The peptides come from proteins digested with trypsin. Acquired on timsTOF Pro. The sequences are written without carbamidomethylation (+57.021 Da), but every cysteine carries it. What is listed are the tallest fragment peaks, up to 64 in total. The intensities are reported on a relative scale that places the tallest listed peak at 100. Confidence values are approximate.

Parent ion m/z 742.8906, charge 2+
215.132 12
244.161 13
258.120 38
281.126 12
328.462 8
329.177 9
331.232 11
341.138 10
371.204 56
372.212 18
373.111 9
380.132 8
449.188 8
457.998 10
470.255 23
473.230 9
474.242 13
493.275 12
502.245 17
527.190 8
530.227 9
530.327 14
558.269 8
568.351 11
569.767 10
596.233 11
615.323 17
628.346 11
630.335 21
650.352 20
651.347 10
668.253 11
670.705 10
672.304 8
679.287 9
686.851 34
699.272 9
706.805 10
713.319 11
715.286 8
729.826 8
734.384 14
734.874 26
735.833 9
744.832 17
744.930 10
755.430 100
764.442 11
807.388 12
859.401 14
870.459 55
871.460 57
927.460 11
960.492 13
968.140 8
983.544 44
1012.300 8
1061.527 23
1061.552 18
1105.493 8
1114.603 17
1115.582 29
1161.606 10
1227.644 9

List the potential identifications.
1. WALMIDPQAQALK (0.99)

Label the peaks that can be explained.
331.232 → y3 +ALK
530.327 → y5 +AQ
755.430 → y7 +PQ
870.459 → y8 +D
983.544 → y9 +I
1114.603 → y10 +M
1227.644 → y11 +L
258.120 → b2 +WA
371.204 → b3 +L
502.245 → b4 +M
615.323 → b5 +I
734.384 → precursor-NH3²⁺
871.460 → y8 isotope